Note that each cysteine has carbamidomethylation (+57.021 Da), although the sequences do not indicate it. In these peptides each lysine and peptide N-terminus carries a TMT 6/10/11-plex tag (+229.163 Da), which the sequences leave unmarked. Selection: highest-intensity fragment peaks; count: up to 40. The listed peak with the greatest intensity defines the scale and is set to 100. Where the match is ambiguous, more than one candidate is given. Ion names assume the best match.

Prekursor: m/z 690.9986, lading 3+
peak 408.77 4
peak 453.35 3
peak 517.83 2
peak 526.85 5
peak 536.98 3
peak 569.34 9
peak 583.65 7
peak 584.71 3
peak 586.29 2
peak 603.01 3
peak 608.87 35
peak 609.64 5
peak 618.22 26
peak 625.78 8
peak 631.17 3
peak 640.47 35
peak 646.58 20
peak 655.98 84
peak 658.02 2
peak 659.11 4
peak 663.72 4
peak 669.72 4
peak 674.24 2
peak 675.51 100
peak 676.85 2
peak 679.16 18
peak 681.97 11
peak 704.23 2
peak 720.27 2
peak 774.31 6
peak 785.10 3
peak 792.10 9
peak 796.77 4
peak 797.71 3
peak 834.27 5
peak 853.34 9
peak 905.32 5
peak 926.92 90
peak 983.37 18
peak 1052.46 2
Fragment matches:
792.10 → y6
586.29 → b3
834.27 → b5
1052.46 → b7
526.85 → b7^2
640.47 → b9^2
720.27 → b10^2
853.34 → b12^2
926.92 → b13^2
983.37 → b14^2
569.34 → b3-NH3 or b12^3
Top candidate: NIETFAM[Oxidation]NICEHFLS
P(correct): 99%
Modified residues: oxidation on M7
Calculated monoisotopic mass: 2069.9753 Da
Precursor mass error: -0.7 ppm
Share of listed intensity explained: 33%
Bonds covered: 8 of 14
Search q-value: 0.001
Protein match: Uricase (Uox, P25688)
Position in protein: 86-100
Cleavage: one end was not made by the enzyme

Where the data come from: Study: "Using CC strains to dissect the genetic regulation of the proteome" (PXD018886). The sample under study is from Mus musculus. The sample: material: liver; strain: Collaborative Cross inbred strains (mixed); mixed: 10 Collaborative Cross mice of both sexes plus pooled reference channel. Proteolysis: trypsin. The instrument in this experiment was Orbitrap Fusion Lumos; ions were fragmented by CID. Fragment m/z values are accurate only to about 0.5.